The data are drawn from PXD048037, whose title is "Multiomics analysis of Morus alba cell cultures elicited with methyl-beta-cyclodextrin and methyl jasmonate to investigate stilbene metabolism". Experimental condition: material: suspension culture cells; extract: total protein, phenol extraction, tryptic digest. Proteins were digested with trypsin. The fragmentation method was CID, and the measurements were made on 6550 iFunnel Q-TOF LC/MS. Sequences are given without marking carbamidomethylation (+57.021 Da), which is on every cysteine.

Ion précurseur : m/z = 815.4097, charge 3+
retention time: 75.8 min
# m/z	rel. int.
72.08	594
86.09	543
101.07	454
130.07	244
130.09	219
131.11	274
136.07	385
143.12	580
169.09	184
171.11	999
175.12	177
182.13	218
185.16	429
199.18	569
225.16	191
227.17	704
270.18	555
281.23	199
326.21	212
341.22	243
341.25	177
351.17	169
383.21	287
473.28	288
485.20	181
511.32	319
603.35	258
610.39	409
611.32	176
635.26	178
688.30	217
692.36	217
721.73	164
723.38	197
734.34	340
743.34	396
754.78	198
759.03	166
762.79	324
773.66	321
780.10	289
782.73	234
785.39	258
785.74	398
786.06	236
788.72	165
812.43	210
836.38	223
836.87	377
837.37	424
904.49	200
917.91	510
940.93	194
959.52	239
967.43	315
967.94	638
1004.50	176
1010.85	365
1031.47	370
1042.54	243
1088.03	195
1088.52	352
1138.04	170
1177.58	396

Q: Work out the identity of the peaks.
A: y1 +R 175.12 | y3 +AH 383.21 | y5 +VE 611.32 | y13^2 743.34 | y14^2 +W 836.38 | y15^2 +Y 917.91 | y16^2 +V 967.43 | y17^2 +Q 1031.47 | y18^2 +L 1088.03 | b2 +VA 171.11 | b3 +V 270.18 | b5 +LQ 511.32 | b6 +V 610.39 | b8 +YW 959.52 | y13-18^2 734.34 | a2 143.12 | internal-VLQ 341.22 | Imm-V 72.08 | Imm-L/I 86.09 | Imm-Q 101.07 | Imm-Y 136.07 | y16^2 13C 967.94

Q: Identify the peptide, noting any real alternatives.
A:
* VAVLQVYWGDCSQDLVVEAHR: 99%